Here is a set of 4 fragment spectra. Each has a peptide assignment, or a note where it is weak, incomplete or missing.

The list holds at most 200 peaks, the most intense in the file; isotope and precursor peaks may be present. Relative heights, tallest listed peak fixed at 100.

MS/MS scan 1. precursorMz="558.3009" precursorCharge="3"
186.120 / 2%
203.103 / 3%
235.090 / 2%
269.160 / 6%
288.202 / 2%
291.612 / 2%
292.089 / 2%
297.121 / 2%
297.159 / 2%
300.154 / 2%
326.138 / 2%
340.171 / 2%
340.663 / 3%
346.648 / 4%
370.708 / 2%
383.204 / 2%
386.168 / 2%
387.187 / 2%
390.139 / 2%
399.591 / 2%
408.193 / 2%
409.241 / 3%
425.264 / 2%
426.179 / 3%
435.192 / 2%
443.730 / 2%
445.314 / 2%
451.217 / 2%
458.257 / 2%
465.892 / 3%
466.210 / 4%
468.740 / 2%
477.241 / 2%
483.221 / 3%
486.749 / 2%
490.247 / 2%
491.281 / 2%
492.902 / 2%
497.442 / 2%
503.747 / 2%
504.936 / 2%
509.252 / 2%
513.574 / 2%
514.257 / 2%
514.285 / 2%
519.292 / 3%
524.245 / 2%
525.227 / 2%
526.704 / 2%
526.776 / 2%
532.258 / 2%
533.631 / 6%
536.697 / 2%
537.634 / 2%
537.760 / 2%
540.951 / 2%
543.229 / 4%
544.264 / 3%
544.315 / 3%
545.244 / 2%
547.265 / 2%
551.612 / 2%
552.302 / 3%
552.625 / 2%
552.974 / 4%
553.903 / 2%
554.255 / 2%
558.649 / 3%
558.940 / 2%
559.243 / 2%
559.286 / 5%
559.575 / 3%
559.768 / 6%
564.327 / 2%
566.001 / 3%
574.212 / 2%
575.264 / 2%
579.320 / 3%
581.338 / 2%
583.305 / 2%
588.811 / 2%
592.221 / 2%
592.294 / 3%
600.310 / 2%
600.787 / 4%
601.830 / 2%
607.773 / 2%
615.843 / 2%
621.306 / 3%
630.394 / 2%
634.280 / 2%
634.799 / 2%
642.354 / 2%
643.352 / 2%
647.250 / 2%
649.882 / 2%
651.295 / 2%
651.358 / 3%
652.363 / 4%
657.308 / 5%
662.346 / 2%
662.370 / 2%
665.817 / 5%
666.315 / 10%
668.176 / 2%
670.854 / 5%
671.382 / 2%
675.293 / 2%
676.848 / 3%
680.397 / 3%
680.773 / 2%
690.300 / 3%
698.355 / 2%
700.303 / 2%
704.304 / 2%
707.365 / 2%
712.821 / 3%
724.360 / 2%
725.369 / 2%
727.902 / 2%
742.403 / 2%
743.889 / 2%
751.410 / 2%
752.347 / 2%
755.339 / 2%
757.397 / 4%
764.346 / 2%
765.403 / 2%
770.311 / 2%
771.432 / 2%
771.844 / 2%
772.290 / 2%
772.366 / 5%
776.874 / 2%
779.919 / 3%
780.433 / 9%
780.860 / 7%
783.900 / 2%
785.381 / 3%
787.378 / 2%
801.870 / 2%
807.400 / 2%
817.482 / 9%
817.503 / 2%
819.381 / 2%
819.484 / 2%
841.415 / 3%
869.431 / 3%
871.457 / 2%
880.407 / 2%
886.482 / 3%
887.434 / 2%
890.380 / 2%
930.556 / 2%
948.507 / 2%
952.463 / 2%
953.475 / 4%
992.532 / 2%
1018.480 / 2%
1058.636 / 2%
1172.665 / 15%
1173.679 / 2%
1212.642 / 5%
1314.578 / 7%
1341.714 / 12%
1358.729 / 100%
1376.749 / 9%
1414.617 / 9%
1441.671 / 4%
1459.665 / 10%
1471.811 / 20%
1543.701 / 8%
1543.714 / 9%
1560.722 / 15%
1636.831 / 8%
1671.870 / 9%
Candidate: GGSLGENQIKDEK[+57.0215]IK (prob. 0.30) / GGSLGENQIKDE[+57.0215]KIK (prob. 0.15) / GGSLGENQIKD[+57.0215]EKIK (prob. 0.10) / GGSLGENQIK[+57.0215]DEKIK (prob. 0.10)
Annotation for the first candidate:
- 445.314: y3 +K[+57.0215]IK
- 817.482: y6 +KDE
- 409.241: y6^2+
- 930.556: y7 +I
- 1058.636: y8 +Q
- 1172.665: y9 +N
- 651.358: y10^2+ +E
- 1358.729: y11 +G
- 1471.811: y12 +L
- 779.919: y13^2+ +S
- 707.365: b13^2+
- 671.382: y5-H2O
- 642.354: y10-H2O^2+
- 1341.714: y11-NH3
- 670.854: y11-H2O^2+
- 727.902: y12-NH3^2+
- 297.159: b4-H2O
- 483.221: b6-H2O
- 698.355: b13-H2O^2+
- 552.302: p-H2O^3+
- 552.625: p-NH3^3+
- 300.154: internal LGE
- 387.187: internal SLGE

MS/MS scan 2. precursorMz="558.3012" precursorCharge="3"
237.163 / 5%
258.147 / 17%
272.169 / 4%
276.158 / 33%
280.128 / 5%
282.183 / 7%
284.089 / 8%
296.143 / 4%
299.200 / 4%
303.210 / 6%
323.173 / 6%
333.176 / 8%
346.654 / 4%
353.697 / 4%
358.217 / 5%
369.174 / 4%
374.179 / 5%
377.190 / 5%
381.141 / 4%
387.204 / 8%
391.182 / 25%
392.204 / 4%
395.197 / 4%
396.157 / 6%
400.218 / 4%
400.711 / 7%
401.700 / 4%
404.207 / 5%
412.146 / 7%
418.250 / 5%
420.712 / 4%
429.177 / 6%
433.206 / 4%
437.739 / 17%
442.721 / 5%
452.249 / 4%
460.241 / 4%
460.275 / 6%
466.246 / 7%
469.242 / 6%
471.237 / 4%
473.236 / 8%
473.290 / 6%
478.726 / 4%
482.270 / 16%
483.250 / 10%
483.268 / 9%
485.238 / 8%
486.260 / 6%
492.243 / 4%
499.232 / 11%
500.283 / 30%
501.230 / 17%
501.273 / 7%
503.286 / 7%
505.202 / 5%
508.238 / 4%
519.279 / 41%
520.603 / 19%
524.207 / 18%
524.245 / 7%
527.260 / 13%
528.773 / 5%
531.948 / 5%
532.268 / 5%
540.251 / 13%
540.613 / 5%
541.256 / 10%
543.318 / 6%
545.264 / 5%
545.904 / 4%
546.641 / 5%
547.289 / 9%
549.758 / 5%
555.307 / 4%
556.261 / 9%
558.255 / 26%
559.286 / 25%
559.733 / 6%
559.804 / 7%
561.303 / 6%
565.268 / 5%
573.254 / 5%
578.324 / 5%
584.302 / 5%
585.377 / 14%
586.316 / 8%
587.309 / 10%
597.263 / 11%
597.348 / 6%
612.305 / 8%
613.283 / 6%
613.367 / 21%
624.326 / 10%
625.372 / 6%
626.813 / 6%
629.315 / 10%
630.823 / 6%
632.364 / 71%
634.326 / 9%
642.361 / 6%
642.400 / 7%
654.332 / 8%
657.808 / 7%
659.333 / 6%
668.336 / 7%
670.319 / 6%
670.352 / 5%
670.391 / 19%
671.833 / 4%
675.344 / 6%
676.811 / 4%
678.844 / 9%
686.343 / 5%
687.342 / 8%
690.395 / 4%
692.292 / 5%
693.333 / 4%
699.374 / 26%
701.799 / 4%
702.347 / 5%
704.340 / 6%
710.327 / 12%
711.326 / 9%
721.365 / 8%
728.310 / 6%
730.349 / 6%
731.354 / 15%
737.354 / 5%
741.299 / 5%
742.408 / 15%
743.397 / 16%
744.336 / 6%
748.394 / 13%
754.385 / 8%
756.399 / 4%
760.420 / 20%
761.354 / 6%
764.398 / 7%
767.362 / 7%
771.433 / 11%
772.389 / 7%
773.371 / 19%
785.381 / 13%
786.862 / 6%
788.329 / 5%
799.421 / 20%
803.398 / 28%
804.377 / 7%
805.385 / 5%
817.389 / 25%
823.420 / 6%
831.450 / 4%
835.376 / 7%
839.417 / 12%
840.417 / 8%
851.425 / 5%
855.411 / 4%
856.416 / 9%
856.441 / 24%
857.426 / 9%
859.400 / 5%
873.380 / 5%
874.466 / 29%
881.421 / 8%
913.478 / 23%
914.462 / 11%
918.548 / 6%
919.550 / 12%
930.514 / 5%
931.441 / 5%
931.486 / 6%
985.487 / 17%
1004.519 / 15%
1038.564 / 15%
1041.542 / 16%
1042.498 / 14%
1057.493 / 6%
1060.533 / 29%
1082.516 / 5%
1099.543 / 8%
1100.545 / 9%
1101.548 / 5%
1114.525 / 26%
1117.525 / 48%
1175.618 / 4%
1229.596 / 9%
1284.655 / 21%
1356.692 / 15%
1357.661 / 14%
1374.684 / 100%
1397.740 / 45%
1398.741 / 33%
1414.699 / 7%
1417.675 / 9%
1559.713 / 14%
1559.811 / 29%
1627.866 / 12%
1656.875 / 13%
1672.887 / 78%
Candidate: [+57.0215]-LKGGSLGENQIKDEK (prob. 0.60) / LK[+57.0215]GGSLGENQIKDEK (prob. 0.15)
Annotation for the first candidate:
- 276.158: y2 +EK
- 391.182: y3 +D
- 519.279: y4 +K
- 632.364: y5 +I
- 760.420: y6 +Q
- 874.466: y7 +N
- 437.739: y7^2+
- 1060.533: y9 +GE
- 587.309: y10^2+ +L
- 630.823: y11^2+ +S
- 659.333: y12^2+ +G
- 1374.684: y13 +G
- 500.283: b5
- 613.367: b6 +L
- 670.391: b7 +G
- 799.421: b8 +E
- 400.218: b8^2+
- 913.478: b9 +N
- 1041.542: b10 +Q
- 1397.740: b13 +IKD
- 699.374: b13^2+
- 258.147: y2-H2O
- 501.273: y4-H2O
- 742.408: y6-H2O
- 743.397: y6-NH3
- 856.441: y7-H2O
- 857.426: y7-NH3
- 985.487: y8-H2O
- 1356.692: y13-H2O
- 1357.661: y13-NH3
- 678.844: y13-H2O^2+
- 282.183: b2-NH3
- 482.270: b5-H2O
- 483.250: b5-NH3
- 585.377: a6
- 771.433: a8
- 1672.887: p
- 485.238: internal ENQI
- 486.260: internal IKDE
- 1398.741: b13 isotope

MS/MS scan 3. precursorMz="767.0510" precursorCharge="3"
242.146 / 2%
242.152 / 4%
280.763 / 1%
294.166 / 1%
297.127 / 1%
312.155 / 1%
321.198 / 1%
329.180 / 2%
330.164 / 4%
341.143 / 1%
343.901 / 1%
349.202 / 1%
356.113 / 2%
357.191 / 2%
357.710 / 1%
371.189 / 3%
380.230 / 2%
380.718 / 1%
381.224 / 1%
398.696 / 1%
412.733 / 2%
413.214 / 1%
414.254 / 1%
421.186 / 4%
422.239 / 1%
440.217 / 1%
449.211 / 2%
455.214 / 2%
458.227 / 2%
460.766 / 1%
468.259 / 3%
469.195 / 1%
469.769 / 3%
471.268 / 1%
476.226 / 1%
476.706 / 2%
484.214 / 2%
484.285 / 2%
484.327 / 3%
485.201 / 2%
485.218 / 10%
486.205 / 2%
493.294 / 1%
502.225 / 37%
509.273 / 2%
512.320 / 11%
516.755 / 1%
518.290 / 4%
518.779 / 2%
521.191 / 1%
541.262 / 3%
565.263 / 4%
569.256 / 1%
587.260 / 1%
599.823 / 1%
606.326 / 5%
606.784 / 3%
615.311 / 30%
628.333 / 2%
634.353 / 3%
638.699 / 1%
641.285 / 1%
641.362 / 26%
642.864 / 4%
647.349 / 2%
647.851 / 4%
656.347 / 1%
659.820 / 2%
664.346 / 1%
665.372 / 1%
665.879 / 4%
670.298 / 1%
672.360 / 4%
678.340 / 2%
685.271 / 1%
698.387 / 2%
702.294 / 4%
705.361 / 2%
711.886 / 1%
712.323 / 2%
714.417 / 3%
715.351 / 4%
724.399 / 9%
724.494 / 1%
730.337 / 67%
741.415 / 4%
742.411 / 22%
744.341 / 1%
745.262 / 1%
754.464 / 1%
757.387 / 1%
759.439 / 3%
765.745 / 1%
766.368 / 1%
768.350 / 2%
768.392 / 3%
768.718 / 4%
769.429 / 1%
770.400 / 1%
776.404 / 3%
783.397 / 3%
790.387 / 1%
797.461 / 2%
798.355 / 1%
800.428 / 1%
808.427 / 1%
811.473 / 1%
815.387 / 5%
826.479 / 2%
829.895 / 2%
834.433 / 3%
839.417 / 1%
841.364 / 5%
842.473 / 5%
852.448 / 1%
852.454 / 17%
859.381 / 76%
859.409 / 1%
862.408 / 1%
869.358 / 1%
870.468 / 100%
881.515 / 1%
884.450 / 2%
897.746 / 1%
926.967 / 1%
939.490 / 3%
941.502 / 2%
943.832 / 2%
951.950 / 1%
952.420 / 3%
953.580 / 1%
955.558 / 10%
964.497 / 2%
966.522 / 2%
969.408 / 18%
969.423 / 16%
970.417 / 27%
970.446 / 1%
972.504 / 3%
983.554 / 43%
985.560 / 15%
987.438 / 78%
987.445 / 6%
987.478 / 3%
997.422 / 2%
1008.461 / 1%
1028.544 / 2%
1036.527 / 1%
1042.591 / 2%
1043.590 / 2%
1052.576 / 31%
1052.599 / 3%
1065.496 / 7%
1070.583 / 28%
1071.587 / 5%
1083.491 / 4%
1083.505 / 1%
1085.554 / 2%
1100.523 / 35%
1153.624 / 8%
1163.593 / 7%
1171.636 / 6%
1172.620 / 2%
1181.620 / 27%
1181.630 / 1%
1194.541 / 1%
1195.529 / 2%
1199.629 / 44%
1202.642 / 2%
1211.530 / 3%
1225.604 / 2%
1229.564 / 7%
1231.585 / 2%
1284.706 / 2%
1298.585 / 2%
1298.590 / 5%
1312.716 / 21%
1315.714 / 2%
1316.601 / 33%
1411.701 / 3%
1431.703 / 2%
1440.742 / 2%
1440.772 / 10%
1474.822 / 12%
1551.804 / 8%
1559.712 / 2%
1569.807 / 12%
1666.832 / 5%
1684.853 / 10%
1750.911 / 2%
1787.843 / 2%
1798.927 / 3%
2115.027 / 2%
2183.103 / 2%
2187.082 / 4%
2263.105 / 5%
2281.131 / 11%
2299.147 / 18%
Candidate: IRELETQISELQEDLES[-18.0106]ER (prob. 0.35) / IRELETQISELQEDLE[-18.0106]SER (prob. 0.25) / IRELETQISELQEDLESE[-18.0106]R (prob. 0.25)
Annotation for the first candidate:
- 502.225: y4
- 615.311: y5 +L
- 730.337: y6 +D
- 859.381: y7 +E
- 987.438: y8 +Q
- 1100.523: y9 +L
- 1229.564: y10 +E
- 1316.601: y11 +S
- 715.351: y12^2+ +I
- 829.895: y14^2+ +TQ
- 1787.843: y15 +E
- 512.320: b4
- 641.362: b5 +E
- 742.411: b6 +T
- 870.468: b7 +Q
- 983.554: b8 +I
- 1070.583: b9 +S
- 1199.629: b10 +E
- 1312.716: b11 +L
- 1440.772: b12 +Q
- 1569.807: b13 +E
- 1684.853: b14 +D
- 484.214: y4-H2O
- 485.201: y4-NH3
- 712.323: y6-H2O
- 841.364: y7-H2O
- 421.186: y7-H2O^2+
- 969.423: y8-H2O
- 970.417: y8-NH3
- 485.218: y8-H2O^2+
- 1083.491: y9-NH3
- 1298.585: y11-H2O
- 381.224: b3-H2O
- 724.399: b6-H2O
- 852.454: b7-H2O
- 966.522: b8-NH3
- 1052.576: b9-H2O
- 1181.620: b10-H2O
- 647.851: b11-H2O^2+
- 711.886: b12-H2O^2+
- 1551.804: b13-H2O
- 776.404: b13-H2O^2+
- 1666.832: b14-H2O
- 484.327: a4
- 714.417: a6
- 842.473: a7
- 955.558: a8
- 1042.591: a9
- 1171.636: a10
- 2299.147: p
- 242.152: internal QI
- 312.155: internal LES[-18.0106]
- 329.180: internal QIS
- 330.164: internal ISE
- 458.227: internal QISE
- 1043.590: a9 isotope
- 1071.587: b9 isotope

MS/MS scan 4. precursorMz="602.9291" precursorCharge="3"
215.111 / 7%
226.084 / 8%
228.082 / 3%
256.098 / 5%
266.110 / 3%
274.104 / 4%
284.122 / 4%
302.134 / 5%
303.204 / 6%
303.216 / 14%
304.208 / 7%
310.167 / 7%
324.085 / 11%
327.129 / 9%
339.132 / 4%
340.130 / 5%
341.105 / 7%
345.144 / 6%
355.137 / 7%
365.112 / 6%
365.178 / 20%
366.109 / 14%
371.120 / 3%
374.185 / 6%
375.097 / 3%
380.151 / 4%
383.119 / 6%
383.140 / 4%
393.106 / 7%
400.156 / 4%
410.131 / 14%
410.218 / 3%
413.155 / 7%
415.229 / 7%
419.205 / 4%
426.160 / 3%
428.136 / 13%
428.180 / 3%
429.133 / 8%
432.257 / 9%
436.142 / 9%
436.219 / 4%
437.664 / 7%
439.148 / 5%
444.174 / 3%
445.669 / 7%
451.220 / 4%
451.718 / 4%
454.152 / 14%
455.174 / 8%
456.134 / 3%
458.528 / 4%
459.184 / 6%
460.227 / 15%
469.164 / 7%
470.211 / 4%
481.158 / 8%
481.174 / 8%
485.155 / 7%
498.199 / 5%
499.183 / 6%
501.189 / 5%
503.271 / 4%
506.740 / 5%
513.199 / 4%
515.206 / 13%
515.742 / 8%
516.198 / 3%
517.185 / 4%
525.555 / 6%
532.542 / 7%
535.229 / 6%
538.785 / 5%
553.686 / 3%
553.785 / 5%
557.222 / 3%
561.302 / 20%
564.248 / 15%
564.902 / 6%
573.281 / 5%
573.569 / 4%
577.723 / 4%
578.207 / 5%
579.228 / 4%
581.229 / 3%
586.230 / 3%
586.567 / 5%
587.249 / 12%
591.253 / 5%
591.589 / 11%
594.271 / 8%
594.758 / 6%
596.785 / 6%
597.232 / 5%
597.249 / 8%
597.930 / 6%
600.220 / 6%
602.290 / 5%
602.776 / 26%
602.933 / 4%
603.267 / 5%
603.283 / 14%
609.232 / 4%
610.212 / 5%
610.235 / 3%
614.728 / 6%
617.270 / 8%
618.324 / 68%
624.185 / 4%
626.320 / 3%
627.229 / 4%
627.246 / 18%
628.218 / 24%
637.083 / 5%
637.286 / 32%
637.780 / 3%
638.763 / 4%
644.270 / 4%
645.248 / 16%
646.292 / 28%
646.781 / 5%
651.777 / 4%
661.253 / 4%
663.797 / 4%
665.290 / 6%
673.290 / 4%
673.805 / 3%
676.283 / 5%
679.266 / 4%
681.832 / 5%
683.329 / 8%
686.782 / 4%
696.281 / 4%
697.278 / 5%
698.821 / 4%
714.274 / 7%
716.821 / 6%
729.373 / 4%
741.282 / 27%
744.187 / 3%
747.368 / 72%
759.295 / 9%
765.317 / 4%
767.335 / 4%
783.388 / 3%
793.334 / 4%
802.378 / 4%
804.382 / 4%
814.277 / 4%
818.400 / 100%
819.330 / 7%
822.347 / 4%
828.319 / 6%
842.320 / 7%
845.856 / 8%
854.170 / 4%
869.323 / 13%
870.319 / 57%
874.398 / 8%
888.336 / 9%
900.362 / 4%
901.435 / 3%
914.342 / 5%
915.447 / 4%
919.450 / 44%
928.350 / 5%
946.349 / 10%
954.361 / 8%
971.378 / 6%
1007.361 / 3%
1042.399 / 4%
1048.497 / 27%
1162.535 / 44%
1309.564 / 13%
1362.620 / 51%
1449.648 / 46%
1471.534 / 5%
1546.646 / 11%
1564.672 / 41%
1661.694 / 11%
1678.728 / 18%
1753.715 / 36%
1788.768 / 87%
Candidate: QNDSAENETAEGEEKR (prob. 0.99)
Modified residues: none
Annotation:
- 303.216: y2 +KR
- 432.257: y3 +E
- 561.302: y4 +E
- 618.324: y5 +G
- 747.368: y6 +E
- 374.185: y6^2+
- 818.400: y7 +A
- 919.450: y8 +T
- 460.227: y8^2+
- 1048.497: y9 +E
- 1162.535: y10 +N
- 646.292: y11^2+ +E
- 1362.620: y12 +A
- 1449.648: y13 +S
- 1564.672: y14 +D
- 1678.728: y15 +N
- 516.198: b5
- 645.248: b6 +E
- 759.295: b7 +N
- 888.336: b8 +E
- 415.229: y3-NH3
- 365.178: y6-H2O^2+
- 901.435: y8-H2O
- 451.220: y8-H2O^2+
- 451.718: y8-NH3^2+
- 515.742: y9-H2O^2+
- 637.286: y11-H2O^2+
- 673.290: y12-NH3^2+
- 716.821: y13-NH3^2+
- 1546.646: y14-H2O
- 1661.694: y15-NH3
- 226.084: b2-NH3
- 340.130: b3-H2O
- 341.105: b3-NH3
- 428.136: b4-NH3
- 498.199: b5-H2O
- 499.183: b5-NH3
- 627.246: b6-H2O
- 628.218: b6-NH3
- 741.282: b7-H2O
- 870.319: b8-H2O
- 971.378: b9-H2O
- 1042.399: b10-H2O
- 215.111: a2
- 597.249: p-NH3^3+
- 602.933: p^3+
- 274.104: internal DSA
- 302.134: internal ETA
- 327.129: internal NET-H2O
- 345.144: internal NET
- 444.174: internal AENE
- 603.267: p^3+ isotope

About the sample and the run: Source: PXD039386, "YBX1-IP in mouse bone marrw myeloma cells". Derived from Mus musculus. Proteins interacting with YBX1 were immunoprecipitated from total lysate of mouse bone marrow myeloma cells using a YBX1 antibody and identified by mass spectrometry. Sample conditions: material: bone marrow myeloma cells; treatment: immunoprecipitation with anti-YBX1 antibody; extract: YBX1 immunoprecipitate, in-gel trypsin digest. For digestion, trypsin was used. How were the spectra acquired? On Q Exactive HF, using CID.